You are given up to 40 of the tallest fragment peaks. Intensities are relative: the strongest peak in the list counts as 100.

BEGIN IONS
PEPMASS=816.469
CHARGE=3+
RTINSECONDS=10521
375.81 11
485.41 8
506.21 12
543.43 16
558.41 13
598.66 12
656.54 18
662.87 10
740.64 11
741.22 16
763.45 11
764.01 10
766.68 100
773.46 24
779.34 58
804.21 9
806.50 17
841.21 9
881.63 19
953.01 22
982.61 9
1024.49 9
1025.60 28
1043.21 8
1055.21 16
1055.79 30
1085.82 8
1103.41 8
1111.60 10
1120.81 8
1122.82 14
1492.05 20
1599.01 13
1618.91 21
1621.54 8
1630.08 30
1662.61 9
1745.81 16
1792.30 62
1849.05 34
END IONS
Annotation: y4 485.41; b5 543.43; y5 598.66; b6 656.54; y11^2 662.87; y7 766.68; y8 881.63; y17^2 953.01; y19^2 1055.21; y16 1792.30
Assignment: LPQGFIPTAVVQEWDPAIIKPK (good)
PTMs: none
Molecular formula: C117H183N27O30
Monoisotopic mass: 2446.3624 Da
Matched intensity: 37%
Bonds covered: 8 of 21
Source protein: Penicillin acylase family protein (dnl_02670, A0A975GEB5)
Organism: Desulfonema limicola
Measured neutral mass: 2446.385 Da
Order not shown by the fragments: L1-Q3, G4-F5, P7-V11, Q12-W14, P16-A17, I19-K22

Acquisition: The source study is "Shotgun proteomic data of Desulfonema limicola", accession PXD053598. Origin (species): Desulfonema limicola str. Jadebusen. Proteogenomic study of substrate-dependent catabolic and regulatory networks in the sulfate-reducing family Desulfobacteraceae. This dataset covers shotgun proteomes (soluble fraction) of Desulfonema limicola grown anaerobically with different organic substrates, here butyrate and a fatty acid mix, in biological replicates. Sample conditions: strain: Jadebusen; material: cells; extract: whole-cell urea/thiourea lysate, tryptic in-solution digest (shotgun). Digestion protease: trypsin. Instrument of acquisition: Bruker Daltonics amaZon series. Low-resolution MS/MS; allow 0.5 m/z on fragment masses.